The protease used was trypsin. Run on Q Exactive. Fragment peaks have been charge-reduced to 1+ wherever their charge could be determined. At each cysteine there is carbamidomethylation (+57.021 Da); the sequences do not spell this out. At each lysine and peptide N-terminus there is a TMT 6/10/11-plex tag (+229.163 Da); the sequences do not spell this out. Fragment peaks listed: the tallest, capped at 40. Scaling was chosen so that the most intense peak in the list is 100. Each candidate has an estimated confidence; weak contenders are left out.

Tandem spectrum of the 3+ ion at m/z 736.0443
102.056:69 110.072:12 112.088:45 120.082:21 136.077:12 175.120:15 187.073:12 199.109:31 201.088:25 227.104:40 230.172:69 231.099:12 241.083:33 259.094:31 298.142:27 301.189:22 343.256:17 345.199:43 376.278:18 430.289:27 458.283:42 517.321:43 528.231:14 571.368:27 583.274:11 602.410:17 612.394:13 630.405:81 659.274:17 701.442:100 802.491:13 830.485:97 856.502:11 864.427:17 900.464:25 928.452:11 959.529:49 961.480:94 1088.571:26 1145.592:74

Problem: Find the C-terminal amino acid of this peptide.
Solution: R (arginine).

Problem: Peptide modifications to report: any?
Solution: Yes. What should be reported: oxidation on M16.

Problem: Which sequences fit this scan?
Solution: LSSIAEEEGVPEATEM(ox)IR
Certainty: near certain

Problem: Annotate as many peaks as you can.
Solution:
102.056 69 E immonium
110.072 12 ?
112.088 45 R-NH3 immonium
120.082 21 ?
136.077 12 ?
175.120 15 y1
187.073 12 ?
199.109 31 ?
201.088 25 ?
227.104 40 ?
230.172 69 cleaved tag
231.099 12 ?
241.083 33 ?
259.094 31 ?
298.142 27 int. PEA
301.189 22 ?
343.256 17 b1
345.199 43 ?
376.278 18 ?
430.289 27 b2
458.283 42 ?
517.321 43 b3
528.231 14 int. PEATE
571.368 27 ?
583.274 11 ?
602.410 17 a4
612.394 13 b4-H2O
630.405 81 b4
659.274 17 ?
701.442 100 b5
802.491 13 a6
830.485 97 b6
856.502 11 ?
864.427 17 ?
900.464 25 ?
928.452 11 ?
959.529 49 b7
961.480 94 ?
1088.571 26 b8
1145.592 74 b9